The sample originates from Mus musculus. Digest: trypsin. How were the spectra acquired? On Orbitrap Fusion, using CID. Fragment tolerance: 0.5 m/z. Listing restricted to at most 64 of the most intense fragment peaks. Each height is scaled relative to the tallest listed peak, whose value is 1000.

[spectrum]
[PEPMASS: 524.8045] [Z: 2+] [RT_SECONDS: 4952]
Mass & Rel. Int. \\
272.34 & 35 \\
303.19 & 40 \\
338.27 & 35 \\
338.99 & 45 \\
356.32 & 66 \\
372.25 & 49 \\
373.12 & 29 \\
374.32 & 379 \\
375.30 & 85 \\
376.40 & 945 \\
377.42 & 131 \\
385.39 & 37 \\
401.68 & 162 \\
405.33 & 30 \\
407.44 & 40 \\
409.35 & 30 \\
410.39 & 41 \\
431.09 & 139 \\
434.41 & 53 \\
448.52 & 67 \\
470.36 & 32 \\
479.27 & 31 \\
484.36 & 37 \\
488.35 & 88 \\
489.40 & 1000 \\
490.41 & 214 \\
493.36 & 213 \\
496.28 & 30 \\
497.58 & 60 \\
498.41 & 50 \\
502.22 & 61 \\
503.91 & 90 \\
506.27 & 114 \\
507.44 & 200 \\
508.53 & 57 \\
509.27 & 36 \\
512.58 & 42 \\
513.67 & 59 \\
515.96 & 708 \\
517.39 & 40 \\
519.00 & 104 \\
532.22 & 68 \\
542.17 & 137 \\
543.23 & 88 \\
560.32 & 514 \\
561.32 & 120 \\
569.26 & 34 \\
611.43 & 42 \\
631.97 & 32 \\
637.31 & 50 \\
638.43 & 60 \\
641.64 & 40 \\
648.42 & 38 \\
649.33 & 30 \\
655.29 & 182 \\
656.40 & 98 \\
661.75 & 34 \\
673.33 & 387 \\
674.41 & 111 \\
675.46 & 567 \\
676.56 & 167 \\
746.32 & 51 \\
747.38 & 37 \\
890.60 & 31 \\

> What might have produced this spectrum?
#1 STNAWLK(tmt)	98%

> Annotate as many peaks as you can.
  489.40 y2
  376.40 y1
  515.96 p-H2O++
  675.46 y3
  560.32 b5
  673.33 b6
  490.41 y2 isotope
  655.29 b6-H2O
  676.56 y3 isotope
  431.09 y5++
  377.42 y1 isotope
  561.32 b5 isotope
  674.41 b6 isotope
  303.19 b3

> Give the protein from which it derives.
Cd155 (Pvr, Q91WP1), residues 134 to 140.